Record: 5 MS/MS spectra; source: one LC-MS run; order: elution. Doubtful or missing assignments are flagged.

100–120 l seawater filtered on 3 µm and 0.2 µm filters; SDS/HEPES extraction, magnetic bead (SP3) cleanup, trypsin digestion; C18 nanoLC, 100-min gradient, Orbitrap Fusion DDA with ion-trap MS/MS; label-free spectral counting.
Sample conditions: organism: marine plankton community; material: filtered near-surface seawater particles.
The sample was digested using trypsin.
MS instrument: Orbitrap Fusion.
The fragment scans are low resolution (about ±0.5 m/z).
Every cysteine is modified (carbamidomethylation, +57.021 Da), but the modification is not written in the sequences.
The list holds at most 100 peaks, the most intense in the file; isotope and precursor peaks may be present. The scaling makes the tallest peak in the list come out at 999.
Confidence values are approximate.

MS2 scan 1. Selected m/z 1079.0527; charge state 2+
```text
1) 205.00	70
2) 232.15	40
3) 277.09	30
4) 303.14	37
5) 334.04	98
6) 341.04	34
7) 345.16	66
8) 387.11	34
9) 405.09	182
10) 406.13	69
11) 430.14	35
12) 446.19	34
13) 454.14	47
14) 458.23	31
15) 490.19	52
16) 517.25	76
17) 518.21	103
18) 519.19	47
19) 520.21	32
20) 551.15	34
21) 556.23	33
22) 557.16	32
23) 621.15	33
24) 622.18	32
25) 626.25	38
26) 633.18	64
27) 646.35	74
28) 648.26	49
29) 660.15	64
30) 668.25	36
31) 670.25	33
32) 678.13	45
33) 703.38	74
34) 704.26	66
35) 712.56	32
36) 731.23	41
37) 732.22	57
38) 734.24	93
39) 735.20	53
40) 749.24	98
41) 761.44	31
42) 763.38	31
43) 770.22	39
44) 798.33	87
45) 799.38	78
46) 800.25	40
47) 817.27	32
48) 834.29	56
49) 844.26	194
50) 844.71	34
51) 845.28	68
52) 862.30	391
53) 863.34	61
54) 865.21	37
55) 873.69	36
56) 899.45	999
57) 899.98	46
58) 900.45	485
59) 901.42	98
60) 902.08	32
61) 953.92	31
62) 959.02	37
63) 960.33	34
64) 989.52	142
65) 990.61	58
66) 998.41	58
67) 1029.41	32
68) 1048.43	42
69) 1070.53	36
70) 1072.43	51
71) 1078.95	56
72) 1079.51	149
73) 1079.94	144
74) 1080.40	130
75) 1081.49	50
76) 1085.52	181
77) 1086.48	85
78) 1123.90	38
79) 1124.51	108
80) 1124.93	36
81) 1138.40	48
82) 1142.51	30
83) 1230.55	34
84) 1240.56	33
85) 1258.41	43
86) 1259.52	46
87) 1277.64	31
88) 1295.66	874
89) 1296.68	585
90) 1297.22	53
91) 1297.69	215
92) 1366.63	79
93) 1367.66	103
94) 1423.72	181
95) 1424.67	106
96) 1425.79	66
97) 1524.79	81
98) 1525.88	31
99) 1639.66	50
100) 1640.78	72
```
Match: no confident match
Observed mass: 2156.091 Da

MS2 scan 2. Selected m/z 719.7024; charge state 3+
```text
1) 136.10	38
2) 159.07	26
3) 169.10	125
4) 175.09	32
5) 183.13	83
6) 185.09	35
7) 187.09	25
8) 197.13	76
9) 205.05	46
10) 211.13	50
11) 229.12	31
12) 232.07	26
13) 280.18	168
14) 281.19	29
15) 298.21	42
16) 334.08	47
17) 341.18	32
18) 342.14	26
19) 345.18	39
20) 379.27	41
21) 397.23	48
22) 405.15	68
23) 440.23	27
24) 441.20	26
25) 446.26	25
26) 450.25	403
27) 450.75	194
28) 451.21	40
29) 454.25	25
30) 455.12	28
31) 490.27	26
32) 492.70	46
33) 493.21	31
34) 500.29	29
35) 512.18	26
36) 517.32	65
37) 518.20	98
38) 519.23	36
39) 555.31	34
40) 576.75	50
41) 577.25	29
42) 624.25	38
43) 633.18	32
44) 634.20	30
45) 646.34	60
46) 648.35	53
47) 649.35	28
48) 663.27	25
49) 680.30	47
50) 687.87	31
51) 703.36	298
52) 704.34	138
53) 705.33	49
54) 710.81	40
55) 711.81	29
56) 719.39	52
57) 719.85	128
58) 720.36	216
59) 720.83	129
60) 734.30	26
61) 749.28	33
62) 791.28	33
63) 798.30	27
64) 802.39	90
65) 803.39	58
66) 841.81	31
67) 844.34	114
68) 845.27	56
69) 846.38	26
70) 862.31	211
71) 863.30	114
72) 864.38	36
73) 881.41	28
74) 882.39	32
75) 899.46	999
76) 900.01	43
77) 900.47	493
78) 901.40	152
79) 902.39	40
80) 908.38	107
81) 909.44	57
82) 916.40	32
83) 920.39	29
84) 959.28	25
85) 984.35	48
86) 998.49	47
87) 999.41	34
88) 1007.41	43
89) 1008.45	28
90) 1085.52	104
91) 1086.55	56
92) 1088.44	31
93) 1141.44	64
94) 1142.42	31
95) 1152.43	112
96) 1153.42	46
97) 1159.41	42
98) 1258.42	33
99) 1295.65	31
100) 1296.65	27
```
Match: not identified
Observed mass: 2156.085 Da

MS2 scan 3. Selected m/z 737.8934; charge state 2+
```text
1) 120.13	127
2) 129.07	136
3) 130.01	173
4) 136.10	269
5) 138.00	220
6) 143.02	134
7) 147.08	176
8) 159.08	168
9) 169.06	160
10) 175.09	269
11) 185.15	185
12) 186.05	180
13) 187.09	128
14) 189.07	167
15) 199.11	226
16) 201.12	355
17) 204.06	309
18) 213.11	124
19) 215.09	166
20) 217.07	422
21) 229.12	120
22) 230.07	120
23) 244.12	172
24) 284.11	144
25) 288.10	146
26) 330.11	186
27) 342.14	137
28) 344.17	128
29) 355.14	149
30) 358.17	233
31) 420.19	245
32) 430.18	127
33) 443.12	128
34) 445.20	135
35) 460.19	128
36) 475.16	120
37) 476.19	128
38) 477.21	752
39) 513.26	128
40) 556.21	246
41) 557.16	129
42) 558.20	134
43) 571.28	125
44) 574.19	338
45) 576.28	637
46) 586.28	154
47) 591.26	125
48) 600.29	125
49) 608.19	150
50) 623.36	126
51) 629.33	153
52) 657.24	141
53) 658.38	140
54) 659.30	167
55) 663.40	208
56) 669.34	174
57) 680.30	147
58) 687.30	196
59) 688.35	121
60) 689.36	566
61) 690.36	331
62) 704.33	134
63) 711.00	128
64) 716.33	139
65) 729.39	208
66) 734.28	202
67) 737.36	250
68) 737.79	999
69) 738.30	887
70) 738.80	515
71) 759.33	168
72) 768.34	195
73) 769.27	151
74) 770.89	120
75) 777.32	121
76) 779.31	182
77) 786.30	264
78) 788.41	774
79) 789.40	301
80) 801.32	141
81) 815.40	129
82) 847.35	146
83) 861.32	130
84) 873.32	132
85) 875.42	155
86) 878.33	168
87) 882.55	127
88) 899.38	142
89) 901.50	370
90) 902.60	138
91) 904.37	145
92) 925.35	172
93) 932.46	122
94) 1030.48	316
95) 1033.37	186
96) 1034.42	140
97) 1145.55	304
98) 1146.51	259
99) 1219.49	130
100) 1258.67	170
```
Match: not identified
Observed mass: 1473.772 Da

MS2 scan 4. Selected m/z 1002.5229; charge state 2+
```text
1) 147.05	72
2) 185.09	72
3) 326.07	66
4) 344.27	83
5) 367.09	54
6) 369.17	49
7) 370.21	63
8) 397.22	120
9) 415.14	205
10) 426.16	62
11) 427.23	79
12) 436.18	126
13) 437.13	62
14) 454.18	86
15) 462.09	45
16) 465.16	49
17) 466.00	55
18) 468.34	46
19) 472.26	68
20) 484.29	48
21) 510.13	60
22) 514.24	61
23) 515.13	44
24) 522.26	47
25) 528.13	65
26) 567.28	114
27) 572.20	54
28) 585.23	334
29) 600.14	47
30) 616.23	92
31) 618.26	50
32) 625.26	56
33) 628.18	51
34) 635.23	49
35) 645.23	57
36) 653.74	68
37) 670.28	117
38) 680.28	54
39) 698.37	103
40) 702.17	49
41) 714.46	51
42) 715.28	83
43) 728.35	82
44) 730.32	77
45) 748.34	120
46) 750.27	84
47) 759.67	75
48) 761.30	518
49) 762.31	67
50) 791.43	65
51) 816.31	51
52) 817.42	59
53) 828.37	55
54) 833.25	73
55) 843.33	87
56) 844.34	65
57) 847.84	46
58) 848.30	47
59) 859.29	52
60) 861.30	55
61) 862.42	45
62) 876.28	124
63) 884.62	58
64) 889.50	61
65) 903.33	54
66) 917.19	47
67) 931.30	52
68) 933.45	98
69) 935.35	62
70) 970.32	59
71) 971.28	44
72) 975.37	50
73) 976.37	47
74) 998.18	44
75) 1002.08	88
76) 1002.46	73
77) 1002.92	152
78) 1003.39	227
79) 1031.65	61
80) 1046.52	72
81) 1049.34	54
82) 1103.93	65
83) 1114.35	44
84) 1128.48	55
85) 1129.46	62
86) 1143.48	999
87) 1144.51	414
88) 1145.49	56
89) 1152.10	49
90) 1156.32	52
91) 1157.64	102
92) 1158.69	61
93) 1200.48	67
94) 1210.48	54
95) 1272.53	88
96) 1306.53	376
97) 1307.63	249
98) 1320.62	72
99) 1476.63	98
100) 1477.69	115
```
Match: AISE[Methyl]LGIYPAVDPLDSSSR, very likely
Elemental formula: C88H142N22O31
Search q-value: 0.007
Observed mass: 2003.031 Da
Peak assignments: 1143.48 y11 | 761.30 y7 | 1144.51 y11 13C | 1306.53 y12 | 585.23 b6 | 1307.63 y12 13C | 415.14 b4 | 436.18 y4 | 876.28 y8 | 397.22 b4-H2O | 670.28 a7 | 567.28 b6-H2O | 698.37 b7 | 1476.63 y14 | 843.33 b8-H2O | 185.09 b2 | 1046.52 y10 | 653.74 y12 2+ | 762.31 y7 13C | 528.13 b5 | 510.13 b5-H2O | 1128.48 b11 | 861.30 b8 | 572.20 y11 2+ | 680.28 b7-H2O | 859.29 y8-NH3 | 975.37 y9

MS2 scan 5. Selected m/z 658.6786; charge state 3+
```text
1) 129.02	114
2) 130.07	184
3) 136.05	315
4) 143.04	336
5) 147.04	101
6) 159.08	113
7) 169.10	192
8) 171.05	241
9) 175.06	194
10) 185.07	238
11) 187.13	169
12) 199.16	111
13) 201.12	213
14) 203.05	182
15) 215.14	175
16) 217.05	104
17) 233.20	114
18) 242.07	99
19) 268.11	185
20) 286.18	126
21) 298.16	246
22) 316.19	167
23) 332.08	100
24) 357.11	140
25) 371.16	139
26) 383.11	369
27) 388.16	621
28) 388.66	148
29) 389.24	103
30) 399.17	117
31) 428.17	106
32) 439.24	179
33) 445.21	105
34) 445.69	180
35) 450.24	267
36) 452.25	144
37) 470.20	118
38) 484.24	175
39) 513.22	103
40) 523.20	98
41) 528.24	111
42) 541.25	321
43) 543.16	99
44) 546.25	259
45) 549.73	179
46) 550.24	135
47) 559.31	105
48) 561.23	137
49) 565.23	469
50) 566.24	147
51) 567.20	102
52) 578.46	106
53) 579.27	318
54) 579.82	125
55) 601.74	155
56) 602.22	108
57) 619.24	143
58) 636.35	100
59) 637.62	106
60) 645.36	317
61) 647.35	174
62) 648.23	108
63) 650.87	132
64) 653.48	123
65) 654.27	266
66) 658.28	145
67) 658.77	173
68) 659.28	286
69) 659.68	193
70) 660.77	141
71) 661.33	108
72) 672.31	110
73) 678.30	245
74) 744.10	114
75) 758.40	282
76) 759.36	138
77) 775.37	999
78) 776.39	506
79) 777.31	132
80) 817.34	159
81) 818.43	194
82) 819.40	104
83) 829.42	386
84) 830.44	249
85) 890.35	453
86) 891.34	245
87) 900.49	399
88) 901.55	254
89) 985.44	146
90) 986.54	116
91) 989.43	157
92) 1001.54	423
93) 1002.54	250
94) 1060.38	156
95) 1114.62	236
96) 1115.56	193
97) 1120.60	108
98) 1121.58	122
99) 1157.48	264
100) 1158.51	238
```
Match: unknown
Observed mass: 1973.014 Da